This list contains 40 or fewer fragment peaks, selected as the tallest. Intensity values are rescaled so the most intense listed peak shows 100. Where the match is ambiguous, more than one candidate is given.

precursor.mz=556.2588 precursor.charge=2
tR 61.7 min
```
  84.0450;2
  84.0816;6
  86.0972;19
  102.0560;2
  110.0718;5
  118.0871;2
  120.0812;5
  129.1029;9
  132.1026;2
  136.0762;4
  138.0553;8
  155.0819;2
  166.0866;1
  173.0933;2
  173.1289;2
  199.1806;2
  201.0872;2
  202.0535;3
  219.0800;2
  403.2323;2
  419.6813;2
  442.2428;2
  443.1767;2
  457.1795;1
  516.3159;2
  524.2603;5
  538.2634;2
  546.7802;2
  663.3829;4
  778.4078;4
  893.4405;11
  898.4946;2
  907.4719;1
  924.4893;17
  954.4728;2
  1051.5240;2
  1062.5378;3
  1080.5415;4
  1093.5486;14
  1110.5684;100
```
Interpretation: AM[Oxidation]DDFIREV
ID confidence: confident
Alternatives: none in contention
Chemical formula: C47H74N12O17S; Calculated monoisotopic mass: 1110.5016 Da; Backbone bonds with an ion: 6 of 8; Organism: Homo sapiens; Neutral mass: 1110.503 Da
Ions assigned: 118.0871 is y_1, 403.2323 is y_3, 516.3159 is y_4, 663.3829 is y_5, 778.4078 is y_6, 893.4405 is y_7, 219.0800 is b_2, 155.0819 is b_2-CH4SO, 524.2603 is p-CH4SO^2+, 84.0450 is imm E-H2O, 86.0972 is imm L/I, 102.0560 is imm E, 120.0812 is imm F

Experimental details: Sample source (organism): Homo sapiens. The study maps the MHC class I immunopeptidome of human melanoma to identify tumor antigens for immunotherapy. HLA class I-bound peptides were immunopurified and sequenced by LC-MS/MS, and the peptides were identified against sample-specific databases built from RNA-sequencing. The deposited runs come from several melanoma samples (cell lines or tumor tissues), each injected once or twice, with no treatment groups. Sample details: extract: MHC class I immunoprecipitated peptides. These peptides were analyzed without prior protease digestion. Acquisition instrument: orbitrap.